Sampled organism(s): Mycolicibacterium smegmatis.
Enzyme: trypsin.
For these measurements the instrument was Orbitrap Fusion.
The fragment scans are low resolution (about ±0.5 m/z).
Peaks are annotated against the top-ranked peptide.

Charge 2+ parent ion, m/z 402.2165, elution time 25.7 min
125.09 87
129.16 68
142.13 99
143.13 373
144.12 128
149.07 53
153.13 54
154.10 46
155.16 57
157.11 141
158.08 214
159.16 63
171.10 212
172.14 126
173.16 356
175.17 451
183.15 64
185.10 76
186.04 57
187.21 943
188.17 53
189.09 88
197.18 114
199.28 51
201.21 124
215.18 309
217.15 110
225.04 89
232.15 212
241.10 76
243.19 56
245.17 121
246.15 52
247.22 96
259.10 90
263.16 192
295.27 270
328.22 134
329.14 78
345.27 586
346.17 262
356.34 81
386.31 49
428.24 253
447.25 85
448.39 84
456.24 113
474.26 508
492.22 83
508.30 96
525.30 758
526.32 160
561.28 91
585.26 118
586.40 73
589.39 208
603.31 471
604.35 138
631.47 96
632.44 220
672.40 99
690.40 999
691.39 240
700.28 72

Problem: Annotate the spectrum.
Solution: 157.11 y1-H2O+, 158.08 y1-NH3+, 173.16 a2+, 175.17 y1+, 183.15 b2-H2O+, 201.21 b2+, 215.18 y2-NH3+, 232.15 y2+, 328.22 y3-NH3+, 345.27 y3+, 456.24 y4-H2O+, 474.26 y4+, 603.31 y5+, 604.35 y5+ isotope, 672.40 y6-H2O+, 690.40 y6+, 691.39 y6+ isotope

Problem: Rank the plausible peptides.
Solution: LSEELGR
Posterior probability: 99%
Lower-ranked matches: nothing close

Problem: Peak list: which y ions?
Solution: y1, y2, y3, y4, y5 and y6.

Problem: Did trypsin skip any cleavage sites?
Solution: No site was missed.

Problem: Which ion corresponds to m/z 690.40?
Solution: Assignment for m/z 690.40: y6+, i.e. the last 6 residues (SEELGR), charge 1+.